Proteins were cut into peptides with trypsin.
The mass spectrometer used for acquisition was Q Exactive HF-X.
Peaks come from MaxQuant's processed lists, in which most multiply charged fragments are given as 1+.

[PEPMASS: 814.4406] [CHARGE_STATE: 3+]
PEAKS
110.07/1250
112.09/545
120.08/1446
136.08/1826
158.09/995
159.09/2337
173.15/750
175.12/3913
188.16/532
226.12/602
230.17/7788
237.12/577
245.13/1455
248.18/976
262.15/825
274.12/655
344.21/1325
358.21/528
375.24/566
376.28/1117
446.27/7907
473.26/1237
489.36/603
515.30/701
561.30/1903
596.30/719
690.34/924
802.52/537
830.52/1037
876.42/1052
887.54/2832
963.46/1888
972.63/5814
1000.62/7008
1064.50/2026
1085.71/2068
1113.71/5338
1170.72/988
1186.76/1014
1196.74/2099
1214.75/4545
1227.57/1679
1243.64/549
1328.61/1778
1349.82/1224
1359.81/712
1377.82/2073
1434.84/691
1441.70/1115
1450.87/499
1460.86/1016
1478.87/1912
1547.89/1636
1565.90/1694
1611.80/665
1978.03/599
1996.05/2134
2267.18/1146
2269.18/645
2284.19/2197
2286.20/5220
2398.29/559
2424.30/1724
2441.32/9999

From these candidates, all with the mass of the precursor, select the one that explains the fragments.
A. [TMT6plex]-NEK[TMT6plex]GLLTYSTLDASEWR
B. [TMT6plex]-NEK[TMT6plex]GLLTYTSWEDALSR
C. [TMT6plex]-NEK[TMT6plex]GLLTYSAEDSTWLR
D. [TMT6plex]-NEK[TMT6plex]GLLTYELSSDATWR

B, [TMT6plex]-NEK[TMT6plex]GLLTYTSWEDALSR.

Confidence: 99%
Peak annotations:
112.09  imm(R-NH3)
136.08  imm(Y)
158.09  y1-NH3+
159.09  imm(W)
175.12  y1+
230.17  tag ion
245.13  y2-NH3+
262.15  y2+
274.12  internal SW
344.21  b1+
358.21  y3-NH3+
375.24  y3+
446.27  y4+
473.26  b2+
561.30  y5+
690.34  y6+
802.52  a3+
830.52  b3+
876.42  y7+
887.54  b4+
963.46  y8+
972.63  a5+
1000.62  b5+
1064.50  y9+
1085.71  a6+
1113.71  b6+
1186.76  a7+
1196.74  b7-H2O+
1214.75  b7+
1227.57  y10+
1328.61  y11+
1349.82  a8+
1359.81  b8-H2O+
1377.82  b8+
1441.70  y12+
1450.87  a9+
1460.86  b9-H2O+
1478.87  b9+
1547.89  b10-H2O+
1565.90  b10+
1611.80  y14+
1978.03  b13-H2O+
1996.05  b13+
2441.32  precursor+